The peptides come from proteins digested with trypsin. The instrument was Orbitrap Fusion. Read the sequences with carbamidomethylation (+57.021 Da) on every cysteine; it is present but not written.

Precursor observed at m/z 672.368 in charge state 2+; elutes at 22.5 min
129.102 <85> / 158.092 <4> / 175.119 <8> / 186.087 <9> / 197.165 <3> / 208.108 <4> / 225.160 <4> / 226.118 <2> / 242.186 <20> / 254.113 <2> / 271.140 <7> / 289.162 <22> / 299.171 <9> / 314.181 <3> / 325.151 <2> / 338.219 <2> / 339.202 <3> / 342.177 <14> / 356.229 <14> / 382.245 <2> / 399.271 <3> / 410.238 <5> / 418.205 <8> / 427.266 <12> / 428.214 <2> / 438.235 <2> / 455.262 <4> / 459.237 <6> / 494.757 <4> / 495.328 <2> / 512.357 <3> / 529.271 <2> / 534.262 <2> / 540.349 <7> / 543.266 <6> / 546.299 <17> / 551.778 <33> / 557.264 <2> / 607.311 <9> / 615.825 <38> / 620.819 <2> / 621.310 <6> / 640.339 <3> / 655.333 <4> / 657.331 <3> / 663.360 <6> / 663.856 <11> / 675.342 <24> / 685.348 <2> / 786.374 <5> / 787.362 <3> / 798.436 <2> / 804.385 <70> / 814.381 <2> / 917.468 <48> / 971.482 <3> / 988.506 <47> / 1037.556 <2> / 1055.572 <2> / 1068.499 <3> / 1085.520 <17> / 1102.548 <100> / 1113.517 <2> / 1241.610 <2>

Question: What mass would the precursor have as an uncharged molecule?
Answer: Mass (neutral) 1342.721 Da, computed as (m/z − 1.00728) × 2.

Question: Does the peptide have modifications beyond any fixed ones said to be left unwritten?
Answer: No, none.

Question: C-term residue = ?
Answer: R, arginine.

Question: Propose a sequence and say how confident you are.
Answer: LKNAIEEKENR [99%]

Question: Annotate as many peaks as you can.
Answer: y9 = 1102.548; y6 = 804.385; y7 = 917.468; y8 = 988.506; y10++ = 615.825; y9++ = 551.778; y5 = 675.342; y2 = 289.162; b2 = 242.186; y4 = 546.299; y9-NH3 = 1085.520; b3 = 356.229; b4 = 427.266; precursor-NH3++ = 663.856; NAI internal = 299.171; y10-NH3++ = 607.311; NA internal = 186.087; y1 = 175.119; y3 = 418.205; b5 = 540.349; y7++ = 459.237; y9-NH3++ = 543.266; precursor-H2O++ = 663.360; b4-NH3 = 410.238; y6-H2O = 786.374; y8++ = 494.757; b2-NH3 = 225.160; y1-NH3 = 158.092; a5 = 512.357; y6-NH3 = 787.362; y5-H2O = 657.331; a4 = 399.271; y8-NH3 = 971.482; b3-NH3 = 339.202; KNA internal = 314.181; NAIE internal = 428.214; b3-H2O = 338.219; b9-H2O = 1037.556; b9 = 1055.572; b7 = 798.436; y4-NH3 = 529.271